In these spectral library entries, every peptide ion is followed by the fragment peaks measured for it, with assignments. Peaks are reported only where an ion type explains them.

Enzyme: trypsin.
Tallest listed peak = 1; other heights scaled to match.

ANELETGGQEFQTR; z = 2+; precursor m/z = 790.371
<pre>
169.061	0.28 (b2-NH3)
175.119	0.24 (y1)
186.087	0.80 (b2)
215.139	0.14 (internal EL-CO)
226.083	0.10 (internal NE-H2O)
243.134	0.14 (internal EL)
244.093	0.23 (internal NE)
276.167	0.16 (y2)
287.134	0.05 (a3)
297.120	0.08 (b3-H2O)
298.103	0.31 (b3-NH3)
315.130	0.82 (b3)
339.168	0.07 (internal NEL-H2O)
357.175	0.12 (internal NEL)
404.226	0.16 (y3)
411.188	0.13 (b4-NH3)
428.214	0.06 (b4)
551.293	0.23 (y4)
680.335	0.18 (y5)
808.393	0.08 (y6)
865.408	0.25 (y7)
922.435	0.64 (y8)
1023.485	1.00 (y9)
1134.517	0.13 (y10-H2O)
1152.530	0.71 (y10)
1265.612	0.30 (y11)
1394.651	0.08 (y12)
</pre>
Confidence: 99%